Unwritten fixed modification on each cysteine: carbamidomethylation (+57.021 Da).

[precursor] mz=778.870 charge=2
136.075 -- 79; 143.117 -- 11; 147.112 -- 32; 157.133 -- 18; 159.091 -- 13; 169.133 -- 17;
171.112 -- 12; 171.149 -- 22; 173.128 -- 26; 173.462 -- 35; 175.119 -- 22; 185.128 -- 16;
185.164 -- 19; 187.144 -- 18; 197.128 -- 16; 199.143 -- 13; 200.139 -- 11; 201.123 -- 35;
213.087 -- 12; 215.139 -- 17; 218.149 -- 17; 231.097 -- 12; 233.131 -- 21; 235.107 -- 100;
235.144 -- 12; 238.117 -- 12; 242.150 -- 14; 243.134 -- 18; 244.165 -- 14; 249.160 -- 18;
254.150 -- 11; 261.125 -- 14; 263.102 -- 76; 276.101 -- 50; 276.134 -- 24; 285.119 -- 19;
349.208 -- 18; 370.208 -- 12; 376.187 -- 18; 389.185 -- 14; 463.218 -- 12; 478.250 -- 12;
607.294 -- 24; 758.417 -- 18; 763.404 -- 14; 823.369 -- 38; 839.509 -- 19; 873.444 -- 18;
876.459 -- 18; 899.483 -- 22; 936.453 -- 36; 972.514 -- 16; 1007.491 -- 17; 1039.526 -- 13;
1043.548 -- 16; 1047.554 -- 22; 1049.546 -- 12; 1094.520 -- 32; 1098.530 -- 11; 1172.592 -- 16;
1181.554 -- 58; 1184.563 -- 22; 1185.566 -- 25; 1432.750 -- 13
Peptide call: DFISSAITDEETTK [very strong]
Modified residues: none
Monoisotopic mass: 1555.7253 Da
Cleavages seen: 10 of 13
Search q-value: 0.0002
Peak assignments: 147.112: y1, 349.208: y3, 478.250: y4, 607.294: y5, 823.369: y7, 936.453: y8, 1007.491: y9, 1094.520: y10, 1181.554: y11, 263.102: b2, 376.187: b3, 463.218: b4, 235.107: a2

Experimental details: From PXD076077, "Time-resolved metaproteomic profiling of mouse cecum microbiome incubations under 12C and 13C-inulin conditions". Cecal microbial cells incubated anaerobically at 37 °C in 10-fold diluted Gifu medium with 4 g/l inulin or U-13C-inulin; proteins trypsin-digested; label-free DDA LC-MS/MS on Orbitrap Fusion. Digestion was done with trypsin. Setup: Orbitrap Fusion, HCD.